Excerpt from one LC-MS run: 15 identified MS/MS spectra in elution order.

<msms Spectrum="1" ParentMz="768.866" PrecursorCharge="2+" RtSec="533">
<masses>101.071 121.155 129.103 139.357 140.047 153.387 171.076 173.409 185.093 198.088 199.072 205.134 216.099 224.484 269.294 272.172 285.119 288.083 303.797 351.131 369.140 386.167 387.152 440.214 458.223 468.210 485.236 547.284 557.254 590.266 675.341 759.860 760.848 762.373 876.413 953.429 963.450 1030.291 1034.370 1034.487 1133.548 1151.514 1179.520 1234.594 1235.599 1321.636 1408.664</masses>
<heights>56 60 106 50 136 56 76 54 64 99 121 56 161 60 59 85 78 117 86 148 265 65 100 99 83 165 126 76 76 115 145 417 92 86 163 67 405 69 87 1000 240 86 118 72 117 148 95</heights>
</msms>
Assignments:
y2: 272.172
y5: 547.284
y6: 675.341
y7: 762.373
y8: 876.413
y9: 963.450
y10: 1034.487
y11: 1133.548
y12: 1234.594
y13: 1321.636
y14: 1408.664
b2: 216.099
b2-H2O: 198.088
b2-NH3: 199.072
b3-H2O: 285.119
b4-H2O: 386.167
b4-NH3: 387.152
b5-H2O: 485.236
b6-NH3: 557.254
a1: 101.071
precursor-H2O++: 759.860
internal-SP: 185.093
Possible sequences:
1. QSSTVASNSQSTSPR, 99%
Mods: none; Theoretical neutral mass: 1535.7176 Da; Matched intensity: 62%; Bond coverage: 11 of 14; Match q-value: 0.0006

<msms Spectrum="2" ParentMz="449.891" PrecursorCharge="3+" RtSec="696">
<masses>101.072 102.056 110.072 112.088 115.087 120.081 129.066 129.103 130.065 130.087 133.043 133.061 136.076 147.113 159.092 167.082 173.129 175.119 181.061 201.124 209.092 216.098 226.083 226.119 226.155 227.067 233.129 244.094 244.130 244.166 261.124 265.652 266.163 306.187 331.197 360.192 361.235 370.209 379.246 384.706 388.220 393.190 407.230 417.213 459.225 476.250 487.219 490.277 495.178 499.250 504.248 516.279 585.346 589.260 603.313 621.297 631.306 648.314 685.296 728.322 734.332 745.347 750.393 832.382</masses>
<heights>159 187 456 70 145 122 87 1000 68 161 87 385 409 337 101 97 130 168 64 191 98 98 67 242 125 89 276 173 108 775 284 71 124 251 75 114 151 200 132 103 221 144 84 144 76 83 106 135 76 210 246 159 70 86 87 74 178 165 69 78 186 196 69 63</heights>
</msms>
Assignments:
y1: 147.113
y2: 244.166
y3: 331.197
y4: 388.220
y5: 516.279
y6: 631.306
y7: 745.347
b2: 244.130
b4: 504.248
b5: 603.313
b7: 832.382
y1-H2O: 129.103
y1-NH3: 130.087
y2-H2O: 226.155
y4-H2O: 370.209
y5-NH3: 499.250
y7-NH3: 728.322
b2-H2O: 226.119
b4-NH3: 487.219
a4: 476.250
internal-PYV: 360.192
internal-PYVND: 589.260
Imm-Q: 101.072
Imm-Y: 136.076
Possible sequences:
1. DKPYVNDQGSPK, 99%
Mods: none; Theoretical neutral mass: 1346.6466 Da; Matched intensity: 49%; Bond coverage: 9 of 11; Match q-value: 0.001

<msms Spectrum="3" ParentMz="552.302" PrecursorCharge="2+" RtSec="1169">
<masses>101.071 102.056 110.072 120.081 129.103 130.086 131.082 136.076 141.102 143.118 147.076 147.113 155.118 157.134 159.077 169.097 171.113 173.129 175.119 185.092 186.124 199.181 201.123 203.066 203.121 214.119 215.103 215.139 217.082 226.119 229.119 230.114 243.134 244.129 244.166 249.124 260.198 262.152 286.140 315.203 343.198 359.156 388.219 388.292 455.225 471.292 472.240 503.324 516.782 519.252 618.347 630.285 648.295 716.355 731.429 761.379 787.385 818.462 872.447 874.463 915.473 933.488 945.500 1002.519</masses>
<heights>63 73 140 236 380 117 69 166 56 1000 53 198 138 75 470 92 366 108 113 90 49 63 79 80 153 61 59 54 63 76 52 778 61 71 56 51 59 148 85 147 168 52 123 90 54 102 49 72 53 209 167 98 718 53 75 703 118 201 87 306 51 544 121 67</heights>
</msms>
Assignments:
y1: 147.113
y2: 260.198
y3: 388.292
y4: 503.324
y5: 618.347
y6: 731.429
y7: 818.462
y8: 933.488
y9++: 516.782
b2: 171.113
b3: 286.140
y1-H2O: 129.103
y1-NH3: 130.086
y8-H2O: 915.473
a2: 143.118
internal-DDK: 359.156
internal-LDDK: 472.240
Possible sequences:
1. AVDSLDDKIK, 99%
Mods: none; Theoretical neutral mass: 1102.5870 Da; Matched intensity: 34%; Bond coverage: 9 of 9; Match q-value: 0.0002

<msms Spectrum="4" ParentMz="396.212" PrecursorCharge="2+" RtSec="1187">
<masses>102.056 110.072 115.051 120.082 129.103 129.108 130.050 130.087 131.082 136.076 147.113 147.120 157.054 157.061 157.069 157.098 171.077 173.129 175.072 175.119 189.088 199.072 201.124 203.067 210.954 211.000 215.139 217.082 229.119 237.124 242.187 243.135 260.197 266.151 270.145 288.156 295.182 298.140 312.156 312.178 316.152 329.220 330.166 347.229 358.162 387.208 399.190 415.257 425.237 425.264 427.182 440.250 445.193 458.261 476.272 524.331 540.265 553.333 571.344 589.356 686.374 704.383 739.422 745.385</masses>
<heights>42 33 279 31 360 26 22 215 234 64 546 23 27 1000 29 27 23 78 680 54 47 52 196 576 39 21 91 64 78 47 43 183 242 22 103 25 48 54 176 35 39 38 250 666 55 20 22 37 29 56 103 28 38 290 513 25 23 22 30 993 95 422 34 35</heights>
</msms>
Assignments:
y1: 147.113
y2: 260.197
y3: 347.229
y4: 476.272
y5: 589.356
y5++: 295.182
y6: 704.383
b2: 203.067
b3: 316.152
b4: 445.193
y1-H2O: 129.103
y1-NH3: 130.087
y2-H2O: 242.187
y3-H2O: 329.220
y4-H2O: 458.261
y5-H2O: 571.344
y6-H2O: 686.374
b3-H2O: 298.140
b4-H2O: 427.182
a2: 175.072
a3: 288.156
precursor-H2O++: 387.208
internal-SL-CO: 173.129
internal-ES-CO: 189.088
internal-ES-H2O: 199.072
internal-SL: 201.124
internal-LE-CO: 215.139
internal-ES: 217.082
internal-DL: 229.119
internal-LE: 243.135
internal-LES-H2O: 312.156
internal-LES: 330.166
internal-DLE: 358.162
Imm-E: 102.056
Possible sequences:
1. SDLESLK, 99%
Mods: none; Theoretical neutral mass: 790.4072 Da; Matched intensity: 75%; Bond coverage: 6 of 6; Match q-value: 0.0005

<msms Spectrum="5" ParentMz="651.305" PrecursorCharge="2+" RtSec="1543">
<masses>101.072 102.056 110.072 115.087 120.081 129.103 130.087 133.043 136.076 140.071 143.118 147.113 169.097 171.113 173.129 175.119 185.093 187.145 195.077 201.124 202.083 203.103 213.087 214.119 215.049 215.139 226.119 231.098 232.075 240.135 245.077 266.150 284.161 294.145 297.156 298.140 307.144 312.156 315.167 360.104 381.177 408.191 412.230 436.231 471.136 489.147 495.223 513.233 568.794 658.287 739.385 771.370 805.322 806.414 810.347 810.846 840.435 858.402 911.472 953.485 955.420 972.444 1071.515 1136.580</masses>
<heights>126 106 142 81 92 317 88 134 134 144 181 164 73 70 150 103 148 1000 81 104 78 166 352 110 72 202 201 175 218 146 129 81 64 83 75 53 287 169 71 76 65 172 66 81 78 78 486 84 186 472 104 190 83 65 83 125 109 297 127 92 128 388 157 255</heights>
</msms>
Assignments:
y1: 147.113
y2: 307.144
y3: 408.191
y4: 495.223
y5: 658.287
y6: 771.370
y7: 858.402
y8: 972.444
y9: 1071.515
b2: 231.098
y1-H2O: 129.103
y1-NH3: 130.087
y8-NH3: 955.420
b2-H2O: 213.087
b3-H2O: 312.156
b5-H2O: 513.233
a1: 102.056
a2: 203.103
internal-TVN-H2O: 297.156
internal-TVN: 315.167
Imm-C(cam): 133.043
Imm-Y: 136.076
Possible sequences:
1. ETVNSLYSTC(+57.02)K, 99%
Mods: carbamidomethylation on C10; Theoretical neutral mass: 1300.5969 Da; Matched intensity: 45%; Bond coverage: 9 of 10; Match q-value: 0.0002
Further peaks fit a co-eluting peptide: TIEDEDLPQATGAAQHQK, 3+, precursor 651.32. Ions: b2 215.139, y3 412.230, y7 739.385, y8 840.435, y9 911.472, y11 1136.580

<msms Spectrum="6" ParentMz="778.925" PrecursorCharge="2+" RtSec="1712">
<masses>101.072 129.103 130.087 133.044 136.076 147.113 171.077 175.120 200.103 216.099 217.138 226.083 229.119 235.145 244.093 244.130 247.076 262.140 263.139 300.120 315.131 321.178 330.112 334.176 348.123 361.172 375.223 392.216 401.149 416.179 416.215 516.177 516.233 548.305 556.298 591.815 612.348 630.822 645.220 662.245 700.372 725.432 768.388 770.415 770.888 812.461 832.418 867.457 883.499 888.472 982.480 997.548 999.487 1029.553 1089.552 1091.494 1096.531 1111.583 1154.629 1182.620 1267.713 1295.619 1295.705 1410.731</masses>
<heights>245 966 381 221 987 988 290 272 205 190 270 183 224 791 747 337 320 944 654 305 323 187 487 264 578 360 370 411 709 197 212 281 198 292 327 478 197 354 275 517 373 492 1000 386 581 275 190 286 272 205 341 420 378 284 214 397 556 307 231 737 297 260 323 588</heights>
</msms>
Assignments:
y1: 147.113
y2: 262.140
y3: 375.223
y8: 832.418
b5: 612.348
b6: 725.432
b7: 812.461
b8: 883.499
b9: 997.548
b10: 1111.583
b10++: 556.298
b11: 1182.620
b11++: 591.815
b12: 1295.705
b13: 1410.731
y1-H2O: 129.103
y1-NH3: 130.087
y2-H2O: 244.130
a11: 1154.629
a12: 1267.713
precursor-NH3++: 770.415
Possible sequences:
1. LRENVLSANNALDK, 99%
Mods: none; Theoretical neutral mass: 1555.8318 Da; Matched intensity: 37%; Bond coverage: 9 of 13; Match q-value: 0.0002

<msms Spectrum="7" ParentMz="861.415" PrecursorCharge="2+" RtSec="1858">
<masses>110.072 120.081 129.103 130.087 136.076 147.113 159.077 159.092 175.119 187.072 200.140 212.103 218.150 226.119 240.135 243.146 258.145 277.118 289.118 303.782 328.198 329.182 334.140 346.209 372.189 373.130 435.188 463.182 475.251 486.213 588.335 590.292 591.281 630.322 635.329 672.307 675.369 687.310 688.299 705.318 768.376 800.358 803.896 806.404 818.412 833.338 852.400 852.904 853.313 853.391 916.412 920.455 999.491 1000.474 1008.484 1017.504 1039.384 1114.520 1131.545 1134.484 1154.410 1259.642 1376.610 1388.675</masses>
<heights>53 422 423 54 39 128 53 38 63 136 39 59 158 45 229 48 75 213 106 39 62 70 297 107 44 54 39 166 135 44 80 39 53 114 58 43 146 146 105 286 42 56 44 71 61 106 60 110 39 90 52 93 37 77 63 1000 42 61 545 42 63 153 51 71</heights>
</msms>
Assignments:
y1: 147.113
y2: 218.150
y3: 346.209
y4: 475.251
y5: 588.335
y6: 675.369
y7: 806.404
y8: 920.455
y9: 1017.504
y10: 1131.545
y11: 1259.642
y11++: 630.322
y12: 1388.675
y13++: 768.376
y14++: 803.896
b2: 187.072
b3: 334.140
b4: 463.182
b5: 591.281
b6: 705.318
b8: 916.412
b10: 1134.484
b12: 1376.610
y1-H2O: 129.103
y1-NH3: 130.087
y2-H2O: 200.140
y3-H2O: 328.198
y3-NH3: 329.182
y9-H2O: 999.491
y9-NH3: 1000.474
y10-NH3: 1114.520
b6-H2O: 687.310
b6-NH3: 688.299
a2: 159.077
a4: 435.188
precursor-H2O++: 852.400
precursor-NH3++: 852.904
internal-NP: 212.103
internal-EK-H2O: 240.135
internal-KN: 243.146
internal-EK: 258.145
internal-FE: 277.118
internal-EKN: 372.189
internal-PNMSLE: 672.307
Imm-F: 120.081
Possible sequences:
1. DAFEKNPNMSLEQAK, 99%
Mods: none; Theoretical neutral mass: 1720.8090 Da; Matched intensity: 85%; Bond coverage: 14 of 14; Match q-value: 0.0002

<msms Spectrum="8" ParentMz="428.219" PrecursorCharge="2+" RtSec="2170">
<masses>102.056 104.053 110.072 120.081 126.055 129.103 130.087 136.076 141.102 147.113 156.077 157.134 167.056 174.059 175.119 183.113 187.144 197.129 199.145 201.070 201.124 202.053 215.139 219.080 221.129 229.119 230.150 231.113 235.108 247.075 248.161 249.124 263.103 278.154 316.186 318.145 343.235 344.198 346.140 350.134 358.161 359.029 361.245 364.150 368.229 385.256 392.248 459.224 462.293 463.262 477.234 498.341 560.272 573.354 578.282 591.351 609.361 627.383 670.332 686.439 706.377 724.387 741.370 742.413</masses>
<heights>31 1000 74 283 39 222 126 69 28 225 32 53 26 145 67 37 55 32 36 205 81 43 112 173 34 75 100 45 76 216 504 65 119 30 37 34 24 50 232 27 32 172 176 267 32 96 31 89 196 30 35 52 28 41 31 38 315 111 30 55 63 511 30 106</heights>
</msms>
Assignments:
y1: 147.113
y2: 248.161
y3: 361.245
y4: 462.293
y5: 609.361
y6: 724.387
b2: 247.075
y1-H2O: 129.103
y1-NH3: 130.087
y2-H2O: 230.150
y3-H2O: 343.235
y5-H2O: 591.351
y6-H2O: 706.377
a2: 219.080
internal-TI-CO: 187.144
internal-TI-H2O: 197.129
internal-TI: 215.139
internal-FT-CO: 221.129
internal-FT-H2O: 231.113
internal-DF-CO: 235.108
internal-FT: 249.124
internal-DF: 263.103
internal-TIT: 316.186
internal-DFT-H2O: 346.140
internal-DFT: 364.150
internal-DFTI: 477.234
Imm-M: 104.053
Imm-F: 120.081
Possible sequences:
1. MDFTITK, 99%
Mods: none; Theoretical neutral mass: 854.4208 Da; Matched intensity: 71%; Bond coverage: 6 of 6; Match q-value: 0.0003

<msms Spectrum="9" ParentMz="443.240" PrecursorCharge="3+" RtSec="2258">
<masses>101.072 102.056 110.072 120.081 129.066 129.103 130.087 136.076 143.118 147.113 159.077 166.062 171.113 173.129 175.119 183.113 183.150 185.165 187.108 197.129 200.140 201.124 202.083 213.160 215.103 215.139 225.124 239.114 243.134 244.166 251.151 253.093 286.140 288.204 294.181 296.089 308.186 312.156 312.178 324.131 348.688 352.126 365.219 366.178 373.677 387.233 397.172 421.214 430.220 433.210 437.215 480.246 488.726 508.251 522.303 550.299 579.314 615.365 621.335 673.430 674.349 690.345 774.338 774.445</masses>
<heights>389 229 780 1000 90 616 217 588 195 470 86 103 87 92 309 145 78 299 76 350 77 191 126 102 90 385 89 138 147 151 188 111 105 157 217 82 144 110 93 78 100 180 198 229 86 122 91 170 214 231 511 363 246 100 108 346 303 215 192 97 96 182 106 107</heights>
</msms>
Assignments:
y1: 147.113
y2: 294.181
y3: 365.219
y3++: 183.113
y4: 480.246
y5: 579.314
b2: 251.151
b3: 366.178
b4: 437.215
b5: 550.299
b6: 621.335
y1-H2O: 129.103
y1-NH3: 130.087
y6-NH3: 690.345
a5: 522.303
internal-VDA: 286.140
internal-HDA: 324.131
internal-VDAF: 433.210
Imm-Q: 101.072
Imm-H: 110.072
Imm-F: 120.081
Possible sequences:
1. IHDALAQVDAFK, 99%
Mods: none; Theoretical neutral mass: 1326.6932 Da; Matched intensity: 51%; Bond coverage: 10 of 11; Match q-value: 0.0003

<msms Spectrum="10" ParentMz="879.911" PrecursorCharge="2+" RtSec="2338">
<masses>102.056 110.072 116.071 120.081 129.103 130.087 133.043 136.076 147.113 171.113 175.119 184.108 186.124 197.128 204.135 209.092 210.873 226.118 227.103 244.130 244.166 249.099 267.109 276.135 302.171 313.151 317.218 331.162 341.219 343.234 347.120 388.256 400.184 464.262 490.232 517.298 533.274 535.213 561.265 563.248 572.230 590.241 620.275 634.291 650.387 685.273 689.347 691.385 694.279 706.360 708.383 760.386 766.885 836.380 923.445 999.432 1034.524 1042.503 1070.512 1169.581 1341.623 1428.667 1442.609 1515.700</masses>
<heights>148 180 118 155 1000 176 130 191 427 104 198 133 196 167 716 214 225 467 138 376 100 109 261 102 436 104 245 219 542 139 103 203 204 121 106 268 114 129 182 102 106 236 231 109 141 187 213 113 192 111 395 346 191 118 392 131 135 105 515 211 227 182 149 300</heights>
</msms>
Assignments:
y1: 147.113
y2: 204.135
y3: 317.218
y4: 388.256
y5: 517.298
y7: 689.347
y8: 760.386
y9: 923.445
y10: 1070.512
y11: 1169.581
y13: 1341.623
y14: 1428.667
y15: 1515.700
b2: 244.130
b3: 331.162
b6: 590.241
b8: 836.380
b14: 1442.609
y1-H2O: 129.103
y1-NH3: 130.087
y2-H2O: 186.124
y12-NH3++: 634.291
b2-H2O: 226.118
b2-NH3: 227.103
b3-H2O: 313.151
b4-H2O: 400.184
b6-H2O: 572.230
internal-IG: 171.113
internal-SSGD: 347.120
Imm-E: 102.056
Imm-F: 120.081
Imm-Y: 136.076
Possible sequences:
1. DKSSGDVFYAGDEAIGK, 99%
Mods: none; Theoretical neutral mass: 1757.8108 Da; Matched intensity: 60%; Bond coverage: 13 of 16; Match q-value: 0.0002

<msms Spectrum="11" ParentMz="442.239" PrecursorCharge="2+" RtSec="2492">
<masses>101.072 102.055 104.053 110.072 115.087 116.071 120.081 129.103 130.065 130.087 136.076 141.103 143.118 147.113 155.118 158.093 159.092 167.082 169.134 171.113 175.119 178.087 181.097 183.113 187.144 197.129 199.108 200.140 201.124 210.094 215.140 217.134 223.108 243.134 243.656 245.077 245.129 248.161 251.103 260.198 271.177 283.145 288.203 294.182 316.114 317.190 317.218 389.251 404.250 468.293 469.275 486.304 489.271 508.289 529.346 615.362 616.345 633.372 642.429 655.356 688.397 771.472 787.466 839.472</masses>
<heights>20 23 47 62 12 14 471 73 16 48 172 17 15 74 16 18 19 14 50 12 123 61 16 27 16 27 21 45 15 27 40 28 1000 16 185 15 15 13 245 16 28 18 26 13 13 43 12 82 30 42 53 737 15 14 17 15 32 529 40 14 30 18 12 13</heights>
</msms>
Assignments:
y1: 175.119
y2: 288.203
y3: 389.251
y4: 486.304
y4++: 243.656
y5: 633.372
y5++: 317.190
b2: 251.103
y1-NH3: 158.093
y2-NH3: 271.177
y4-H2O: 468.293
y4-NH3: 469.275
y5-H2O: 615.362
y5-NH3: 616.345
a2: 223.108
internal-PT-CO: 171.113
internal-PT-H2O: 181.097
internal-TL-CO: 187.144
internal-TL-H2O: 197.129
internal-PT: 199.108
internal-TL: 215.140
internal-FP-CO: 217.134
internal-FP: 245.129
Imm-F: 120.081
Imm-Y: 136.076
Possible sequences:
1. SYFPTLR, 99%
Mods: none; Theoretical neutral mass: 882.4600 Da; Matched intensity: 80%; Bond coverage: 5 of 6; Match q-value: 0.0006

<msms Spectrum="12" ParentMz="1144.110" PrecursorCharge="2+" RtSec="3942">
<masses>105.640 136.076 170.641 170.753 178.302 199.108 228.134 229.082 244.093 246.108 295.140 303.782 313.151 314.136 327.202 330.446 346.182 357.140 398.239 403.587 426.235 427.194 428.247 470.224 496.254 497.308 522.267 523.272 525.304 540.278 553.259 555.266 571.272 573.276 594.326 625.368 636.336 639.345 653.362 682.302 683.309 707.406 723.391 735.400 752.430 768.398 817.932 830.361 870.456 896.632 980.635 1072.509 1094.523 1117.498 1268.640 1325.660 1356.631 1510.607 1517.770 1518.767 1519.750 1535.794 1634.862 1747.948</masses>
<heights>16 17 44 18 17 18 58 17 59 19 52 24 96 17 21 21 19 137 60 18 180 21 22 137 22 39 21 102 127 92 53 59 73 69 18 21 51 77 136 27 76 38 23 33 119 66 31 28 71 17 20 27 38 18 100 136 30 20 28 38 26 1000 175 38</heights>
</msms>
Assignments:
y4: 523.272
y6: 723.391
y7: 870.456
y11: 1268.640
y12: 1325.660
y14: 1535.794
y14++: 768.398
y15: 1634.862
y15++: 817.932
y16: 1747.948
b2: 228.134
b4: 426.235
b5: 540.278
b6: 653.362
b7: 752.430
y14-NH3: 1518.767
b5-H2O: 522.267
b6-NH3: 636.336
b7-NH3: 735.400
a4: 398.239
a6: 625.368
internal-PT: 199.108
internal-NPT-H2O: 295.140
internal-NPT: 313.151
internal-NIV: 327.202
internal-NPTN: 427.194
internal-PTNIV: 525.304
Possible sequences:
1. INPTNIVPIGPSVDFSLPHNR, 90%
Mods: none; Theoretical neutral mass: 2286.2121 Da; Matched intensity: 67%; Bond coverage: 10 of 20; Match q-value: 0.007

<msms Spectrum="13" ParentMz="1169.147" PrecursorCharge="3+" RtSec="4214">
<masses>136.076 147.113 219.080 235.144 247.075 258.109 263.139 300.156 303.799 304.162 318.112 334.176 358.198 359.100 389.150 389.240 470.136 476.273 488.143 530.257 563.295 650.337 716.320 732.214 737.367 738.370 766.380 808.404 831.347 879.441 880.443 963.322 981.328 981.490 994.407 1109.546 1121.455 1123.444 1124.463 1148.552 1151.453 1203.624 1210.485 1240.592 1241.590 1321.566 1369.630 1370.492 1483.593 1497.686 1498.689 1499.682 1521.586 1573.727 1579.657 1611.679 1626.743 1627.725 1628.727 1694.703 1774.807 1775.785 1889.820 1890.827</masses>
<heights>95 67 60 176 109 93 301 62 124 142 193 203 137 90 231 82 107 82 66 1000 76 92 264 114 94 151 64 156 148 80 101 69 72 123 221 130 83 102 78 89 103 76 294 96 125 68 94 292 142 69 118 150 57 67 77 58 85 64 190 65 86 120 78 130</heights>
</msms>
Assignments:
y2: 304.162
y4: 530.257
y6: 716.320
y7: 831.347
y8: 994.407
y9: 1123.444
y10: 1210.485
y11: 1370.492
y12: 1483.593
y13: 1611.679
b2: 247.075
b3: 318.112
b4: 389.150
b10: 1121.455
b12: 1321.566
b14: 1579.657
b15: 1694.703
a2: 219.080
internal-EQ: 258.109
internal-ALD: 300.156
Imm-Y: 136.076
Possible sequences:
1. DMAALDDKC(+57.02)TSLEEDAEQLC(+57.02)SEYDGEPEER, 99%
Mods: carbamidomethylation on C9 and carbamidomethylation on C20; Theoretical neutral mass: 3504.4127 Da; Matched intensity: 45%; Bond coverage: 17 of 29; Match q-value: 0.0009

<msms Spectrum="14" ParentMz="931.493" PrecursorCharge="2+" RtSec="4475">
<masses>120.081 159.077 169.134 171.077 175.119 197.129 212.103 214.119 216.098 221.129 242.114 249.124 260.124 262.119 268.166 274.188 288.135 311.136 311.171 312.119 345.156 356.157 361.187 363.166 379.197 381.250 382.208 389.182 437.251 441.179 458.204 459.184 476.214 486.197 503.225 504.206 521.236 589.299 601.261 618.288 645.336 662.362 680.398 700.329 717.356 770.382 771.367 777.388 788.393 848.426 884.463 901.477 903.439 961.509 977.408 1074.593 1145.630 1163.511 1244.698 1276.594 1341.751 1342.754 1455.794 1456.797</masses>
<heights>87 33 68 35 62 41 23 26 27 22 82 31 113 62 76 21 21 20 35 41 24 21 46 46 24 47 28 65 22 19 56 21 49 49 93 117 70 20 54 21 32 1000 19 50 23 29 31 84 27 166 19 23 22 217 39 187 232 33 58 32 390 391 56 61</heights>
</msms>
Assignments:
y1: 175.119
y2: 274.188
y3: 437.251
y5: 662.362
y6: 777.388
y7: 848.426
y8: 961.509
y9: 1074.593
y10: 1145.630
y11: 1244.698
y12: 1341.751
y13: 1455.794
b2: 159.077
b3: 260.124
b5: 521.236
b6: 618.288
b7: 717.356
b8: 788.393
b9: 901.477
y5-NH3: 645.336
b3-H2O: 242.114
b4-H2O: 389.182
b5-H2O: 503.225
b5-NH3: 504.206
b6-NH3: 601.261
b7-NH3: 700.329
b8-H2O: 770.382
b8-NH3: 771.367
internal-PV-CO: 169.134
internal-PV: 197.129
internal-NP: 212.103
internal-TF-CO: 221.129
internal-TF: 249.124
internal-FN: 262.119
internal-PVA: 268.166
internal-NPV: 311.171
internal-TFN-H2O: 345.156
internal-TFN: 363.166
internal-PVAL: 381.250
internal-NPVA: 382.208
Imm-F: 120.081
y12 isotope: 1342.754
y13 isotope: 1456.797
Possible sequences:
1. TGTFNPVALLADPQYVR, 99%
Mods: none; Theoretical neutral mass: 1860.9734 Da; Matched intensity: 87%; Bond coverage: 14 of 16; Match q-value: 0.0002

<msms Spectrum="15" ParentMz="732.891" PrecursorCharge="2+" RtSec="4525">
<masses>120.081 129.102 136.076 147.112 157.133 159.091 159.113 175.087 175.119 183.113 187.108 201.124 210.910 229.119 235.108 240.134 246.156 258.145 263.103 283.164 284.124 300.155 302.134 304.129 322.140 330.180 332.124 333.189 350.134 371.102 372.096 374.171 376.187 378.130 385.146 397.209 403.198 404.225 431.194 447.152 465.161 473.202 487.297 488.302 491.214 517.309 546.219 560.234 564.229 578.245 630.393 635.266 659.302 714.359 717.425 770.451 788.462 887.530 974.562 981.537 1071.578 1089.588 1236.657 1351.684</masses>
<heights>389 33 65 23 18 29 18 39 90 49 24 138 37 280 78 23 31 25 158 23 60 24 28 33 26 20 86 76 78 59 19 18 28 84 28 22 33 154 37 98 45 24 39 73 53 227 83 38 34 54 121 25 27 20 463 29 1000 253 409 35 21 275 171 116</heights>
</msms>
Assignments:
y1: 175.119
y2: 246.156
y3: 333.189
y4: 404.225
y5: 517.309
y6: 630.393
y7: 717.425
y8: 788.462
y9: 887.530
y10: 974.562
y11: 1089.588
y12: 1236.657
y13: 1351.684
b2: 229.119
b3: 376.187
b4: 491.214
b5: 578.245
y8-H2O: 770.451
y11-H2O: 1071.578
b4-H2O: 473.202
b5-H2O: 560.234
b6-H2O: 659.302
a2: 201.124
internal-SV-CO: 159.113
internal-SV: 187.108
internal-DF-CO: 235.108
internal-SVA-H2O: 240.134
internal-SVA: 258.145
internal-DF: 263.103
internal-DSV-H2O: 284.124
internal-DSV: 302.134
internal-FDS-H2O: 332.124
internal-FDS: 350.134
internal-DFD: 378.130
internal-DFDS: 465.161
Imm-F: 120.081
Possible sequences:
1. IDFDSVASIIASAR, 99%
Mods: none; Theoretical neutral mass: 1463.7620 Da; Matched intensity: 83%; Bond coverage: 13 of 13; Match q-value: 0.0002

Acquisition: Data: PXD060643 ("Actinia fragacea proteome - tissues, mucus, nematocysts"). The biological source of the sample is Actinia fragacea. The sample: extract: SDT buffer protein extract, trypsin digest. Cleavage enzyme: trypsin. Instrument: Q Exactive HF, HCD.